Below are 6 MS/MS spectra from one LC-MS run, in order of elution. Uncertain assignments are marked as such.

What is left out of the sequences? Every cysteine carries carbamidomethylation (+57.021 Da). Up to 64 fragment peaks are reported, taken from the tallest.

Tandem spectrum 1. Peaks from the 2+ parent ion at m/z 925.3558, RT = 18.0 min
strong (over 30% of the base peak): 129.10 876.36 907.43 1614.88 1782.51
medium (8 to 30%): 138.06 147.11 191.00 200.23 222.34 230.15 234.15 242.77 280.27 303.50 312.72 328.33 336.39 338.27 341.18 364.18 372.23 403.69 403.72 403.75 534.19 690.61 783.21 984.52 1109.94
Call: unassigned

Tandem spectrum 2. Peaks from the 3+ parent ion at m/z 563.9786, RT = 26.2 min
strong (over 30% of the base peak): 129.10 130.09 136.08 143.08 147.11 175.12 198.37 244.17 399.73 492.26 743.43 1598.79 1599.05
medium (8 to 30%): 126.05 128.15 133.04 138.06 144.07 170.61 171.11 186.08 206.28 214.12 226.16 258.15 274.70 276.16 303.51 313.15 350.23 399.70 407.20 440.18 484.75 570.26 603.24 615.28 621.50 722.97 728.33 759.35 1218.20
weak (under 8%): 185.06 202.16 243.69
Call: no reliable match

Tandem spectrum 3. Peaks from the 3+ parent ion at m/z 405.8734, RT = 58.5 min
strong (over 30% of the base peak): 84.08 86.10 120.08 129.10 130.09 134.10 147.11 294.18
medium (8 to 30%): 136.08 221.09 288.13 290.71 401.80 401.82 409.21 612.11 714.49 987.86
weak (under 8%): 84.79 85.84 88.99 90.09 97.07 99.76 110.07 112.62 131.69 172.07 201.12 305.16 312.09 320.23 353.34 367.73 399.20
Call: unknown

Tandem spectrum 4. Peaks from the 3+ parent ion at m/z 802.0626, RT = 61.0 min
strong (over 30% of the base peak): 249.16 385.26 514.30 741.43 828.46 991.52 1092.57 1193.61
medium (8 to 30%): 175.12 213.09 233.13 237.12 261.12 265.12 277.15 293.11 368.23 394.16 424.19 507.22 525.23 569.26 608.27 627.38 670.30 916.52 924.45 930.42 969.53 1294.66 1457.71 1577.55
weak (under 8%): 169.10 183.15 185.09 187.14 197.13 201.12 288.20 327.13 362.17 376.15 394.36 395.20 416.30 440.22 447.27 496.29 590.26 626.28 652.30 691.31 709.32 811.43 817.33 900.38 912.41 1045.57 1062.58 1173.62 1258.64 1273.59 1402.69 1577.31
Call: no peptide assigned

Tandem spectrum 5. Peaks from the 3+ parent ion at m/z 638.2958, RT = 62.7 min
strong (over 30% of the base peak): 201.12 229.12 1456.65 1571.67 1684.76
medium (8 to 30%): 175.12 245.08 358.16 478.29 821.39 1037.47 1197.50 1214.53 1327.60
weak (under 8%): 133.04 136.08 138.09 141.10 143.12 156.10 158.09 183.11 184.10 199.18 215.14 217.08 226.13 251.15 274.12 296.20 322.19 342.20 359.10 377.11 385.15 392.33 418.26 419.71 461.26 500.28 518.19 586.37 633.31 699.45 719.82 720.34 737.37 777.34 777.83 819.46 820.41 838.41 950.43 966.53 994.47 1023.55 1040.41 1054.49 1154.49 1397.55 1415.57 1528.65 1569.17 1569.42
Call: none found

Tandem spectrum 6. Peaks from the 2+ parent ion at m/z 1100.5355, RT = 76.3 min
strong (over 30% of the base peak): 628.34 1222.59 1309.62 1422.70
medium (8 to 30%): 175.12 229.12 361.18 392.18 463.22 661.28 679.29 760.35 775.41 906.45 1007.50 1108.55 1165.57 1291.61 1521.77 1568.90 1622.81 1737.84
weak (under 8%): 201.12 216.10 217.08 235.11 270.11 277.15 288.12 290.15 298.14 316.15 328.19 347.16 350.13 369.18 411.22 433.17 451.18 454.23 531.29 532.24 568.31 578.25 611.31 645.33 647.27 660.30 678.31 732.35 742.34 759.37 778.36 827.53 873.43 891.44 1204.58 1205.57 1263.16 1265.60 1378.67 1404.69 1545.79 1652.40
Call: DLYANTVLSGGTTMFPGIADR as its M+1 isotope
Confidence in the match: 90%
Elemental formula: C96H151N25O32S; Matched intensity: 87%; Order taken from the database: D1-L2, G17-I18
Fragment annotation: 175.12 y1, 201.12 a2, 216.10 internal-NT, 229.12 b2, 235.11 internal-YA, 277.15 internal-LY, 290.15 y2, 361.18 y3, 392.18 b3, 454.23 internal-PGIAD, 463.22 b4, 531.29 y5, 611.31 y6-NH3, 628.34 y6, 660.30 b6-H2O, 661.28 b6-NH3, 678.31 b6, 760.35 b7-NH3, 775.41 y7, 873.43 b8-NH3, 906.45 y8, 1007.50 y9, 1108.55 y10, 1165.57 y11, 1204.58 y12-H2O, 1205.57 y12-NH3, 1222.59 y12, 1291.61 y13-H2O, 1309.62 y13, 1404.69 y14-H2O, 1422.70 y14, 1521.77 y15, 1622.81 y16

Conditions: Sample origin: Schistosoma mansoni. Sample details: material: esophageal fragment; time: adult, 45 days after mouse infection. The proteins underwent trypsin digestion.